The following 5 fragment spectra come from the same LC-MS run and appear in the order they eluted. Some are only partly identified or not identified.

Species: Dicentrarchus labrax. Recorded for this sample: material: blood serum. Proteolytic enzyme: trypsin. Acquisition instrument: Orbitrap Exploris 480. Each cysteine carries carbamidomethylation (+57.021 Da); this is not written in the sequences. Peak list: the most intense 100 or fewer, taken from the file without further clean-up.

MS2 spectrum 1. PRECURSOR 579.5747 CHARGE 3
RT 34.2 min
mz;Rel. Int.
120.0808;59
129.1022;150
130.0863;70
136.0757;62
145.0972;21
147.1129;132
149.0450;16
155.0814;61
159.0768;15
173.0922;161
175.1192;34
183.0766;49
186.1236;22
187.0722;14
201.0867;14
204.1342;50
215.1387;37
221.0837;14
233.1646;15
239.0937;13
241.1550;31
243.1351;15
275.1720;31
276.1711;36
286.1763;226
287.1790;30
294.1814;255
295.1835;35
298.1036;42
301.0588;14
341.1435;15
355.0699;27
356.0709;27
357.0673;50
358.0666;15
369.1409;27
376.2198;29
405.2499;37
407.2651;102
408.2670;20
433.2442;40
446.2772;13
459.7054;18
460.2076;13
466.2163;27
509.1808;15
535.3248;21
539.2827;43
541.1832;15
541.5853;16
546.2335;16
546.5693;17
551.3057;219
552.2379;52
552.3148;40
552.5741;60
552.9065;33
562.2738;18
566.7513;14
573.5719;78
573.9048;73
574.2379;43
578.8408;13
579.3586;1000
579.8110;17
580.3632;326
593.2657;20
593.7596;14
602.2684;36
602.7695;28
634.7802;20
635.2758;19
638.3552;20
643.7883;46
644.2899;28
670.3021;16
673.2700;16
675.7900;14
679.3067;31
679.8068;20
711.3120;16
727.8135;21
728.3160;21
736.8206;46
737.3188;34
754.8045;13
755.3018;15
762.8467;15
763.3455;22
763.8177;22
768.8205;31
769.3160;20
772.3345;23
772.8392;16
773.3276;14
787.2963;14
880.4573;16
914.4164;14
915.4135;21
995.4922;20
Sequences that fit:
  EADAM[Oxidation]AVDGGQVYTAGK + a calcium ion in place of two protons (+37.947 Da) (site open)	very likely
Fragment annotation: y1 = 147.1129, y2 = 204.1342, y3 = 275.1720, y4 = 376.2198, y5 = 539.2827, y6 = 638.3552, y9 = 880.4573, y11++ = 566.7513, y12++ = 602.2684, y13++ = 675.7900, y14++ = 711.3120, y15++ = 768.8205, b2 = 201.0867, y1-H2O = 129.1022, y1-NH3 = 130.0863, y2-H2O = 186.1236, y12-H2O++ = 593.2657, y12-NH3++ = 593.7596, y13-CH4SO++ = 643.7883, y14-CH4SO++ = 679.3067, y15-CH4SO++ = 736.8206, b2-H2O = 183.0766, b3-H2O = 298.1036, b4-H2O = 369.1409, a2 = 173.0922, prec-H2O+++ = 573.5719, imm. Y = 136.0757, prec-H2O+++ isotope = 573.9048, prec-H2O+++ 2nd isotope = 574.2379, y12++ isotope = 602.7695, y13-CH4SO++ isotope = 644.2899, y14-CH4SO++ isotope = 679.8068, y15-CH4SO++ isotope = 737.3188, y15++ isotope = 769.3160

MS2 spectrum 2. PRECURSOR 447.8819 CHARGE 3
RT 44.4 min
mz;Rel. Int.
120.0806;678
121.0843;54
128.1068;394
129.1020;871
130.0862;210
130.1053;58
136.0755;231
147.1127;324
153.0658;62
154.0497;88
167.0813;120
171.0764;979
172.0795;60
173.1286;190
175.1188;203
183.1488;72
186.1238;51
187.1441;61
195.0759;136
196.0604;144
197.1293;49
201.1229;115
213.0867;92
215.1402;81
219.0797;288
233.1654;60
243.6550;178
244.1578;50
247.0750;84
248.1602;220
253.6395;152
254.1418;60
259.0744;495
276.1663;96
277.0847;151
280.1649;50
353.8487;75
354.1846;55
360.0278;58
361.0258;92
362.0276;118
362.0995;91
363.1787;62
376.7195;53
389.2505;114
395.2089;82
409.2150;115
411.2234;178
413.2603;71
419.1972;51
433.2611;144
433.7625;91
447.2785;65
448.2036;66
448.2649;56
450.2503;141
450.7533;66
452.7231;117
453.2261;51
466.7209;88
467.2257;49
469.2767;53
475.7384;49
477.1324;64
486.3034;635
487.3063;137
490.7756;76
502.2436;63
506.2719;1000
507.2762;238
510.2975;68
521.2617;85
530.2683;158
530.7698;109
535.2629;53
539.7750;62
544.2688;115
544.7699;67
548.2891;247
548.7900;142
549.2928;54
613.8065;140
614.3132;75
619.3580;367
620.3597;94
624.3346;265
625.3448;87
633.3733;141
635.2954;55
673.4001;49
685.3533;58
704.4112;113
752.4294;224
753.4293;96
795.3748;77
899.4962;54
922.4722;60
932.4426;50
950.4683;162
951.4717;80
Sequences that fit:
  N[Deamidated]MDDIKNVYTK	near certain
Residues the ladder does not order: none
Fragment annotation: y1 = 147.1127, y2 = 248.1602, y3 = 411.2234, y4 = 510.2975, y5 = 624.3346, y6 = 752.4294, y6++ = 376.7195, y7++ = 433.2611, y8++ = 490.7756, y9++ = 548.2891, y10++ = 613.8065, b2 = 247.0750, b3 = 362.0995, b4 = 477.1324, y1-H2O = 129.1020, y1-NH3 = 130.0862, y9-NH3++ = 539.7750, a2 = 219.0797, imm. Y = 136.0755, y1-H2O isotope = 130.1053, y7++ isotope = 433.7625, y9++ isotope = 548.7900, y9++ 2nd isotope = 549.2928, y10++ isotope = 614.3132, y6 isotope = 753.4293

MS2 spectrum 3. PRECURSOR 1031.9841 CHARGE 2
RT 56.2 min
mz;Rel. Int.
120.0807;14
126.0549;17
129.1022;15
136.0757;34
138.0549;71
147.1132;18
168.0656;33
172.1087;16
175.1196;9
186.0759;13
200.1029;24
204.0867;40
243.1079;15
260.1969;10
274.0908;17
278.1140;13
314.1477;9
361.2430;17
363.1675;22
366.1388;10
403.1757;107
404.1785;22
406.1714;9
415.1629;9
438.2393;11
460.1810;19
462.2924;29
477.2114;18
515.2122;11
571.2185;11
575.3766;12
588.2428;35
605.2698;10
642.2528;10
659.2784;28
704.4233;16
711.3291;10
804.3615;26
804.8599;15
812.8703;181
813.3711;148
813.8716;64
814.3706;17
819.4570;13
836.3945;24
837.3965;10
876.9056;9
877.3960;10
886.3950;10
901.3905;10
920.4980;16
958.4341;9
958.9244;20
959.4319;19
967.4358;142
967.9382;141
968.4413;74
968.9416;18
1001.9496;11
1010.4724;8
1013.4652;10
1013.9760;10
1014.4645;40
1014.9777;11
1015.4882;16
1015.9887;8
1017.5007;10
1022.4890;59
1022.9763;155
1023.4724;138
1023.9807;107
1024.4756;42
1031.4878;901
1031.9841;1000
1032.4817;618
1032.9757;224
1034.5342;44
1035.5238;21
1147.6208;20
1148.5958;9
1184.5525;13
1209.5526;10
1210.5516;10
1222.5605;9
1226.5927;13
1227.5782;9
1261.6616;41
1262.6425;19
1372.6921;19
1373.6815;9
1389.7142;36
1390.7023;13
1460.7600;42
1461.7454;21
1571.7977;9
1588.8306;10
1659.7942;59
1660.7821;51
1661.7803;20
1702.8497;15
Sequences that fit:
  RMDGSVNFYRPWDQYK picked at isotope +1	toss-up
Fragment annotation: y1 = 147.1132, y3 = 438.2393, y6 = 836.3945, y13 = 1659.7942, b3 = 403.1757, b13++ = 812.8703, b14++ = 876.9056, b15++ = 958.4341, y1-H2O = 129.1022, b10-NH3 = 1209.5526, b10-NH3++ = 605.2698, b13-NH3++ = 804.3615, prec-H2O++ = 1022.4890, prec-NH3++ = 1022.9763, prec++ = 1031.4878, imm. F = 120.0807, imm. Y = 136.0757, b3 isotope = 404.1785, b13-NH3++ isotope = 804.8599, b13++ isotope = 813.3711, b13++ 2nd isotope = 813.8716, b13++ 3rd isotope = 814.3706, y6 isotope = 837.3965, prec-NH3++ isotope = 1023.4724, prec-NH3++ 2nd isotope = 1023.9807, prec-NH3++ 3rd isotope = 1024.4756, prec++ isotope = 1031.9841, prec++ 2nd isotope = 1032.4817, prec++ 3rd isotope = 1032.9757, b10-NH3 isotope = 1210.5516

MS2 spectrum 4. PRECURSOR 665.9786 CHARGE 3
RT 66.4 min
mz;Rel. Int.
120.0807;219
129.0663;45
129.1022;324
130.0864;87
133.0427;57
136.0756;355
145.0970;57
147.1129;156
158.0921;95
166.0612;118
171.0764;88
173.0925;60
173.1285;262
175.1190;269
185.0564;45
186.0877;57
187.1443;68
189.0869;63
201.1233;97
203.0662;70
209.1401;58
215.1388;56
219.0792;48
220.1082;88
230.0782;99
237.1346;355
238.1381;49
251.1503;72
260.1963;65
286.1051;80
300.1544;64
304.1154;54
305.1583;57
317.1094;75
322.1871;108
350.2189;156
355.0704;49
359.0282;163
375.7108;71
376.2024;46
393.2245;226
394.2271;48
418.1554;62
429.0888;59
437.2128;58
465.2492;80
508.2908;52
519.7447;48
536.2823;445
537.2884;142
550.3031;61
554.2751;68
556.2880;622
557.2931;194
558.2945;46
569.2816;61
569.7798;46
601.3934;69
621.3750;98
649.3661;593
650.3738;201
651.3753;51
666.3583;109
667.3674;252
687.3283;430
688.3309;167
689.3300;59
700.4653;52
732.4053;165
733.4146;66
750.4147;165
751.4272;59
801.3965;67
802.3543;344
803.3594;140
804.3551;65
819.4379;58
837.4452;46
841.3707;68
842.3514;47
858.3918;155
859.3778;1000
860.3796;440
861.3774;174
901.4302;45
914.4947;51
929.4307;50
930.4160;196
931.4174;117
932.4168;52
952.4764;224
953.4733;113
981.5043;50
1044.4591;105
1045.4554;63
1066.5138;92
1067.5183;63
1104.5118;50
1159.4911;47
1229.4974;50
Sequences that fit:
  VHLDAITSDNAGN[Deamidated]MYAFR	near certain
Residues the ladder does not order: V1-H2
Fragment annotation: y1 = 175.1190, y2 = 322.1871, y3 = 393.2245, y4 = 556.2880, y5 = 687.3283, y6 = 802.3543, y7 = 859.3778, y8 = 930.4160, y9 = 1044.4591, y10 = 1159.4911, b2 = 237.1346, b3 = 350.2189, b4 = 465.2492, b5 = 536.2823, b6 = 649.3661, b7 = 750.4147, b7++ = 375.7108, b8 = 837.4452, b9 = 952.4764, b10 = 1066.5138, b11++ = 569.2816, y1-NH3 = 158.0921, y2-NH3 = 305.1583, y3-NH3 = 376.2024, y7-NH3 = 842.3514, y11-NH3 = 1229.4974, b7-H2O = 732.4053, b8-H2O = 819.4379, a2 = 209.1401, a5 = 508.2908, a6 = 621.3750, internal AG = 129.0663, internal TS-H2O = 171.0764, internal SD-H2O = 185.0564, internal NA = 186.0877, internal IT-CO = 187.1443, internal TS = 189.0869, internal SD = 203.0662, internal IT = 215.1388, internal DN = 230.0782, internal HL = 251.1503, internal TSD-H2O = 286.1051, internal LDA = 300.1544, internal TSD = 304.1154, internal SDN = 317.1094, internal TSDN = 418.1554, internal HLDA = 437.2128, imm. F = 120.0807, imm. Y = 136.0756, b2 isotope = 238.1381, y3 isotope = 394.2271, b5 isotope = 537.2884, y4 isotope = 557.2931, y4 2nd isotope = 558.2945, b11++ isotope = 569.7798, b6 isotope = 650.3738, b6 2nd isotope = 651.3753, y5 isotope = 688.3309, y5 2nd isotope = 689.3300, b7-H2O isotope = 733.4146, y6 isotope = 803.3594, y7 isotope = 860.3796, y7 2nd isotope = 861.3774, y8 isotope = 931.4174, y8 2nd isotope = 932.4168, b9 isotope = 953.4733, y9 isotope = 1045.4554, b10 isotope = 1067.5183

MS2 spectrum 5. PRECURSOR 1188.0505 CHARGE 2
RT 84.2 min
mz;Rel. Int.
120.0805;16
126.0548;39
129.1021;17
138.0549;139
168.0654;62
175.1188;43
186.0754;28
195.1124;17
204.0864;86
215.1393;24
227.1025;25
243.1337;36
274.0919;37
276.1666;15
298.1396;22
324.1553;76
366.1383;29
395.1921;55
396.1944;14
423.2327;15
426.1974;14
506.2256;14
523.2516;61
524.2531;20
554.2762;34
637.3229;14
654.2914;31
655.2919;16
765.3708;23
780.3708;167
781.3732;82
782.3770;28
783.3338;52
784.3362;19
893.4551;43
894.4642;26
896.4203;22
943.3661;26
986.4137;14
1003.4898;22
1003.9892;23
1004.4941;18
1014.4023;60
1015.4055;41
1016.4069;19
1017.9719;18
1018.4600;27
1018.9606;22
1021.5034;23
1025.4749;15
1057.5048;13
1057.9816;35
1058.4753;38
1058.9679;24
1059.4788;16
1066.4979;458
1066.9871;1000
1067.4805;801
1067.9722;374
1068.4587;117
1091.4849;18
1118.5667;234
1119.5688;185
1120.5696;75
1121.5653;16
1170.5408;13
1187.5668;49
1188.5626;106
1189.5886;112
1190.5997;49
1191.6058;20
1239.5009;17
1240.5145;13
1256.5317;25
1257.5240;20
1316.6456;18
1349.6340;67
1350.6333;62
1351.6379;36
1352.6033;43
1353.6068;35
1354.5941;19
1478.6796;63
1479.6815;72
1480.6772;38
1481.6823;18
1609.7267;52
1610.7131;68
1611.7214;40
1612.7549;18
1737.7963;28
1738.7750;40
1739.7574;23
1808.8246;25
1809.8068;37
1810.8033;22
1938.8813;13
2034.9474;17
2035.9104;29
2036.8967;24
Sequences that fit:
  LEPPEAQMECAPGALPEMFTR picked at isotope +1	near certain
Residues the ladder does not order: L1-E2, P4-E5, C10-A11, G13-A14, P16-E17
Fragment annotation: y1 = 175.1188, y2 = 276.1666, y3 = 423.2327, y4 = 554.2762, y6 = 780.3708, y7 = 893.4551, y9 = 1021.5034, y10 = 1118.5667, y12 = 1349.6340, y13 = 1478.6796, y14 = 1609.7267, y15 = 1737.7963, y16 = 1808.8246, y18 = 2034.9474, y18++ = 1017.9719, y19++ = 1066.4979, b2 = 243.1337, b6 = 637.3229, b7 = 765.3708, b8 = 896.4203, b9 = 1025.4749, b11 = 1256.5317, y9-H2O = 1003.4898, y19-NH3++ = 1057.9816, b11-NH3 = 1239.5009, a2 = 215.1393, internal PEA = 298.1396, internal EPP = 324.1553, internal PPEA = 395.1921, internal PEAQ = 426.1974, internal PPEAQ = 523.2516, internal PPEAQM = 654.2914, imm. F = 120.0805, internal PPEA isotope = 396.1944, internal PPEAQ isotope = 524.2531, internal PPEAQM isotope = 655.2919, y6 isotope = 781.3732, y6 2nd isotope = 782.3770, y7 isotope = 894.4642, y9-H2O isotope = 1004.4941, y19-NH3++ isotope = 1058.4753, y19-NH3++ 2nd isotope = 1058.9679, y19-NH3++ 3rd isotope = 1059.4788, y10 isotope = 1119.5688, y10 2nd isotope = 1120.5696, y10 3rd isotope = 1121.5653, b11-NH3 isotope = 1240.5145, b11 isotope = 1257.5240, y12 isotope = 1350.6333, y12 2nd isotope = 1351.6379, y13 isotope = 1479.6815, y13 2nd isotope = 1480.6772, y13 3rd isotope = 1481.6823